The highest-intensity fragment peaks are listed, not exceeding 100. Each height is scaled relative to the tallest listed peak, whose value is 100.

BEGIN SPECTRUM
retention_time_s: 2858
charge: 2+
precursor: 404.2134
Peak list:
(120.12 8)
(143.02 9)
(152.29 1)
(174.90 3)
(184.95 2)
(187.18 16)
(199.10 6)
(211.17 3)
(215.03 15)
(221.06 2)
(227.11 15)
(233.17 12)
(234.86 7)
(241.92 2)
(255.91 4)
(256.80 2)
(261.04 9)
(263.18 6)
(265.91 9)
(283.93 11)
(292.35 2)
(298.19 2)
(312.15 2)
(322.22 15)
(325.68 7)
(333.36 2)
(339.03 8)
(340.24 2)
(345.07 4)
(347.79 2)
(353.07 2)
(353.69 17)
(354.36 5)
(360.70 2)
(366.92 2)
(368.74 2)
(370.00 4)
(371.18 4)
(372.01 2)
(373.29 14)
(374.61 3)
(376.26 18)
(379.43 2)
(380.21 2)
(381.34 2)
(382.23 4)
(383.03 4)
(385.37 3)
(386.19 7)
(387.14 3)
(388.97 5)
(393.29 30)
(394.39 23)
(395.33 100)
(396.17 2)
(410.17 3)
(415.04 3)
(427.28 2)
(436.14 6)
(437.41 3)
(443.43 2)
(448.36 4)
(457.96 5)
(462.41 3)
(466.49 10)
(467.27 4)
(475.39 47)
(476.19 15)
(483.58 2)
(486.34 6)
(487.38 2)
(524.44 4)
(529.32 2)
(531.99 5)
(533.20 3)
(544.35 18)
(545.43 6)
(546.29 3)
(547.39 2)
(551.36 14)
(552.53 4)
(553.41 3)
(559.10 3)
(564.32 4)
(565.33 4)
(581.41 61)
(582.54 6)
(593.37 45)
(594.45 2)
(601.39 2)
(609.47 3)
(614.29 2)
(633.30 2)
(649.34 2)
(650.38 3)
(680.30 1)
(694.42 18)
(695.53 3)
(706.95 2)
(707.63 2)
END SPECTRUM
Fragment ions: 227.11 is b2 | 376.26 is y3-NH3 | 393.29 is y3 | 395.33 is p-H2O++ | 544.35 is b5-H2O | 545.43 is b5-H2O isotope | 581.41 is y5 | 582.54 is y5 isotope | 694.42 is y6 | 695.53 is y6 isotope
ID: LLGMM[Oxidation]AR (0.90)
Modified residues: oxidation on M5 | Elemental formula: C33H62N10O9S2 | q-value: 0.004 | Protein: Condensin complex subunit 1 (NCAPD2, Q15021) | Residues: 777-783 | Taxon: Homo sapiens | Observed mass: 806.412 Da | Specificity: one end was not made by the enzyme | Residues whose order the peaks leave open: G3-M4, M5-R7

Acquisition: Sampled organism(s): Homo sapiens. The sample: strain: RERF-LC-KJ; material: cells; health: lung adenocarcinoma. Digestion was done with trypsin. Spectra were acquired by CID fragmentation; the instrument was LTQ Orbitrap. The fragment scans are low resolution (about ±0.5 m/z).